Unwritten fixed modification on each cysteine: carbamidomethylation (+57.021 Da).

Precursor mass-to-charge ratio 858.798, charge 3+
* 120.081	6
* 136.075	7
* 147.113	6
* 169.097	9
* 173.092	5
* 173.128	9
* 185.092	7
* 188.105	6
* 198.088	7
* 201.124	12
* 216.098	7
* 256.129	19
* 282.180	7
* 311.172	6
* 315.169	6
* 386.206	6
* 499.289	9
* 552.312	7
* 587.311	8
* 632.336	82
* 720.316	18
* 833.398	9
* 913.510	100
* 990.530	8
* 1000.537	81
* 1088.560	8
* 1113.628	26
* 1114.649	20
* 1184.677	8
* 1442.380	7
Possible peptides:
* NTLGLSYGLALSEAAISPAIPSTTAR (probable)
Modified residues: none
Molecular formula: C113H188N30O38
Matched intensity: 78%
Bonds covered: 9 of 25
Protein match: Uncharacterized protein (LOC101263662, A0A3Q7IQV3)
Residues: 153-178
Species: Solanum lycopersicum
Observed mass: 2573.372 Da
Order not fixed by the main ion series: N1-T2, L3-G4, S6-A10, L11-A14, P18-I20, P21-R26
Interpreted peaks:
* 120.081	6 unknown
* 136.075	7 imm(Y)
* 147.113	6 unknown
* 169.097	9 internal PA
* 173.092	5 internal TA
* 173.128	9 unknown
* 185.092	7 internal SP
* 188.105	6 a2
* 198.088	7 b2-H2O
* 201.124	12 unknown
* 216.098	7 b2
* 256.129	19 internal SPA
* 282.180	7 internal PAI
* 311.172	6 b3-H2O
* 315.169	6 unknown
* 386.206	6 b4
* 499.289	9 b5
* 552.312	7 unknown
* 587.311	8 unknown
* 632.336	82 y6
* 720.316	18 unknown
* 833.398	9 unknown
* 913.510	100 y9
* 990.530	8 b10
* 1000.537	81 y10
* 1088.560	8 unknown
* 1113.628	26 y11
* 1114.649	20 unknown
* 1184.677	8 y12
* 1442.380	7 unknown
Further peaks fit a co-eluting peptide: SINPDEAVAYGAAVQAAILSGEGNEK (3+, m/z 858.76): y1 (147.113), b2 (201.124), b3 (315.169), y7 (720.316), y8 (833.398), y11 (1088.560)

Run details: Derived from Solanum lycopersicum. Stamens ground, lysed in SDT buffer, FASP tryptic digestion, nano-UPLC coupled to Q Exactive Plus orbitrap mass spectrometer. Digestion enzyme: trypsin.